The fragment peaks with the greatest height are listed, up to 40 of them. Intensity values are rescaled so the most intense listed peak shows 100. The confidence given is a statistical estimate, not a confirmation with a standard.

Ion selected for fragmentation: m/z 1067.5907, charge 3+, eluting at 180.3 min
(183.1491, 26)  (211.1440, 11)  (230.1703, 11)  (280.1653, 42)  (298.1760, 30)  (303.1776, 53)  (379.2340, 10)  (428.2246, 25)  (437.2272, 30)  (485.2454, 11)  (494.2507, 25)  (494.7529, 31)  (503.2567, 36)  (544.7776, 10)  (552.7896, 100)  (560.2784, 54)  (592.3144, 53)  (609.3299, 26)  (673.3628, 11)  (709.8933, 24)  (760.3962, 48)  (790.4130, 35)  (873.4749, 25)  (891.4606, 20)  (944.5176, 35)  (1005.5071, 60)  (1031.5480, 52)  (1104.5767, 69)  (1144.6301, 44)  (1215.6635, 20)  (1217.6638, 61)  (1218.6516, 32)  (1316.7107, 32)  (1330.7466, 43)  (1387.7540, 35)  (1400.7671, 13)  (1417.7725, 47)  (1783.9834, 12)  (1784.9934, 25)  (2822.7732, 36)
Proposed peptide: (+229.16)-SSTSPTTNVLLSPLSVATALSALSLGAEQR
P(correct): 0.99
Modified residues: a TMT 6/10/11-plex tag on the N-terminus
Chemical formula: C135[13C]4H239N36[15N]O48
Matched intensity: 73%
Backbone bonds with an ion: 20 of 29
Source protein: Pigment epithelium-derived factor (SERPINF1, P36955)
Species: Homo sapiens
Measured neutral mass: 3199.750 Da
Identified fragments: 183.1491 int. PL-CO, 211.1440 int. PL, 230.1703 cleaved tag, 280.1653 int. LSP-H2O, 298.1760 int. LSP, 303.1776 y2, 485.2454 y4-H2O, 503.2567 y4, 560.2784 y5, 592.3144 b4, 673.3628 y6, 760.3962 y7, 790.4130 b6, 873.4749 y8, 891.4606 b7, 944.5176 y9, 1005.5071 b8, 1031.5480 y10, 1104.5767 b9, 1144.6301 y11, 1215.6635 y12, 1217.6638 b10, 1316.7107 y13, 1330.7466 b11, 1387.7540 y14, 1417.7725 b12, 1783.9834 y18, 1784.9934 y18 13C

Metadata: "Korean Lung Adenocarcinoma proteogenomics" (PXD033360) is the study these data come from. The sample derives from Homo sapiens. Sample conditions: material: lung tissue; clinical group: never-smoker lung adenocarcinoma without EGFR or ALK alteration; extract: tryptic peptides, high-pH reversed-phase fraction, global proteome; fraction: 5. The digest was prepared with trypsin. Instrument: Q Exactive, HCD.